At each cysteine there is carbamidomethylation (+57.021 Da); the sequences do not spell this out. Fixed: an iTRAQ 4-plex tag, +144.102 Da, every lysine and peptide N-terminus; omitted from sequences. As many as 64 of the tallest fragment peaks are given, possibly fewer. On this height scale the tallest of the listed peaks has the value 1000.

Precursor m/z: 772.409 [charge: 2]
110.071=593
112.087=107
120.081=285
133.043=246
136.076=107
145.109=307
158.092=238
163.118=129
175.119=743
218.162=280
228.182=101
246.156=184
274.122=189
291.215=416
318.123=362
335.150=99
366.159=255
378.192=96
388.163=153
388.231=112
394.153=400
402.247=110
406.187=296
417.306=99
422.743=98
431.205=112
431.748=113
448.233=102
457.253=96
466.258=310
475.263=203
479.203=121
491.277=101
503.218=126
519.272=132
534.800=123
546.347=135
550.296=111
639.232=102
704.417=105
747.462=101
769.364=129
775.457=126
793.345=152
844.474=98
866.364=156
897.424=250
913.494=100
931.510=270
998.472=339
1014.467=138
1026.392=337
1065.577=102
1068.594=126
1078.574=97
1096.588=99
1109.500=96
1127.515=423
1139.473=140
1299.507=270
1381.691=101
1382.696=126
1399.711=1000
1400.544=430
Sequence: KETGASSFLCR
Certainty: 0.99
Other candidates: nothing close
Calculated mass: 1542.8068 Da
Share of listed intensity explained: 45%
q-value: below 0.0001
Observed mass: 1542.803 Da
Explained peaks:
* 112.087 = Imm-R-NH3
* 120.081 = Imm-F
* 133.043 = Imm-C(cam)
* 145.109 = whole tag
* 158.092 = y1-NH3
* 175.119 = y1
* 318.123 = y2-NH3
* 335.150 = y2
* 388.231 = b5^2
* 417.306 = b1
* 422.743 = b6-H2O^2
* 431.205 = y3-NH3
* 431.748 = b6^2
* 448.233 = y3
* 466.258 = b7-H2O^2
* 475.263 = b7^2
* 546.347 = b2
* 704.417 = b4
* 747.462 = a5
* 769.364 = y6
* 775.457 = b5
* 844.474 = b6-H2O
* 897.424 = y8
* 931.510 = b7-H2O
* 998.472 = y9
* 1068.594 = a8
* 1078.574 = b8-H2O
* 1096.588 = b8
* 1109.500 = y10-H2O
* 1127.515 = y10

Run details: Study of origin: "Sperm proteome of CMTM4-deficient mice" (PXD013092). In terms of species, the sample is from Mus musculus. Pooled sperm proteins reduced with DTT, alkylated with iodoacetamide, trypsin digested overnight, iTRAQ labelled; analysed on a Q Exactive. Experimental condition: material: sperm; itraq mix: Cmtm4 knockout and wild type. The digestion used trypsin. Instrument of acquisition: Q Exactive.